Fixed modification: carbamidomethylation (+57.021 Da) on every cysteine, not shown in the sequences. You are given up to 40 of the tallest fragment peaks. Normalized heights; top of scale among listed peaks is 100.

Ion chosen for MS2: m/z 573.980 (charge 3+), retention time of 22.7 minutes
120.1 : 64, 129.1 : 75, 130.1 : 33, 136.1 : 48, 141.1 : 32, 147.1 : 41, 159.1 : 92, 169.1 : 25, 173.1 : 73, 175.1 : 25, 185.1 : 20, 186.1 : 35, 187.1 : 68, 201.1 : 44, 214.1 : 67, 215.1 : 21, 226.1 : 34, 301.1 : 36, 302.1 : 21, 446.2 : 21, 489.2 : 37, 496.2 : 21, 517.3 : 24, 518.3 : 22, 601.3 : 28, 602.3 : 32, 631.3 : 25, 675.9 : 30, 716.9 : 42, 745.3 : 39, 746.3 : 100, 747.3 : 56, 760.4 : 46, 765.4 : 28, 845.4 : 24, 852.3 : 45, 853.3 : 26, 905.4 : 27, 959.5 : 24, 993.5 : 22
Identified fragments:
* 175.1 = y1
* 489.2 = y4
* 602.3 = y5
* 765.4 = y6
* 993.5 = y8
* 446.2 = y11(3+)
* 716.9 = y12(2+)
* 760.4 = y13(2+)
* 201.1 = b2
* 173.1 = a2
* 136.1 = immonium Y
Rank 1: SLSPVDKEVYLNLSR - high, 99%
Theoretical neutral mass: 1718.9203 Da
Share of listed intensity explained: 27%
Species: Drosophila melanogaster
Residues whose order the peaks leave open: S1-L2, V5-K7, E8-V9, N12-S14

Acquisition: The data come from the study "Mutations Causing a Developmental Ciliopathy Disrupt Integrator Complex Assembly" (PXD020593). Species listed for the study: Drosophila melanogaster and Homo sapiens. Experimental condition: strain: S2. Proteolytic enzyme: trypsin. Spectra from Orbitrap Fusion. Fragment m/z values are accurate only to about 0.5.